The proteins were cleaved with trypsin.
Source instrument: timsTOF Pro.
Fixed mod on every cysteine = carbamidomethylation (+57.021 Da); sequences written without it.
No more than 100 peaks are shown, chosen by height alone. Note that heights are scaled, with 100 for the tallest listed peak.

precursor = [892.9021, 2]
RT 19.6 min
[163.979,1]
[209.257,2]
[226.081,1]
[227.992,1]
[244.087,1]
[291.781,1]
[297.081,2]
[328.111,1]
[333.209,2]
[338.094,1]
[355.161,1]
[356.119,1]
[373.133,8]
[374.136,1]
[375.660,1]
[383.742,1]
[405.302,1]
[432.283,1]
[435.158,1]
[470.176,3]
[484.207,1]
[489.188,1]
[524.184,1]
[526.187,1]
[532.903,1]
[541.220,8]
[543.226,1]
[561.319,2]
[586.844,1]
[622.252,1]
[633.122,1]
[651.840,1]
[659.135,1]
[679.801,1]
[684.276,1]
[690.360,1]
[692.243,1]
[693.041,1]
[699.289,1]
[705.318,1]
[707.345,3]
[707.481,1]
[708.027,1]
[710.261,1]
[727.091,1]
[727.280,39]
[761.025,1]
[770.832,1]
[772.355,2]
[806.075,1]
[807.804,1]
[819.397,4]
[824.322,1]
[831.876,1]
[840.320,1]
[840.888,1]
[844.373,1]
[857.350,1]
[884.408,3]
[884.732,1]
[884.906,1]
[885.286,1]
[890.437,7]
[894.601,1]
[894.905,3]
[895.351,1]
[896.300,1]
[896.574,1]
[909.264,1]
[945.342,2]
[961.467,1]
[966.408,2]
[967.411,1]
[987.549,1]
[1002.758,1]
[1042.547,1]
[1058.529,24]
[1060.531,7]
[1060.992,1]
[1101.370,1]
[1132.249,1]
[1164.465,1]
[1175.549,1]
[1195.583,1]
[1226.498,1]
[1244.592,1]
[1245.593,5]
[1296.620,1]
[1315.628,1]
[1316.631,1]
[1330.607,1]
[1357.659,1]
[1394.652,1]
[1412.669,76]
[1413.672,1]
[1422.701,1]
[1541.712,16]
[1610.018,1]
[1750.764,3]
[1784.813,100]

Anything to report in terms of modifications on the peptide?
None.

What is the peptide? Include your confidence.
DQEPAGEPAAEEEVSVK - 99%

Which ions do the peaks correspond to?
1412.67 y14 | 727.28 b7 | 1058.53 y10 | 1541.71 y15 | 541.22 b5 | 373.13 b3 | 890.44 y8 | 819.40 y7 | 470.18 b4 | 966.41 b10 | 561.32 y5 | 333.21 y3 | 967.41 b10 isotope | 1394.65 y14-H2O | 699.29 a7 | 226.08 b2-H2O | 690.36 y6 | 244.09 b2 | 432.28 y4 | 1244.59 y12 | 710.26 b7-NH3 | 824.32 b8 | 1315.63 y13 | 1413.67 y14 isotope | 961.47 y9 | 374.14 b3 isotope | 1316.63 y13 isotope

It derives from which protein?
RRM domain-containing protein (PDIGIT_LOCUS11785, A0A9W4UNQ6), residues 174 to 190.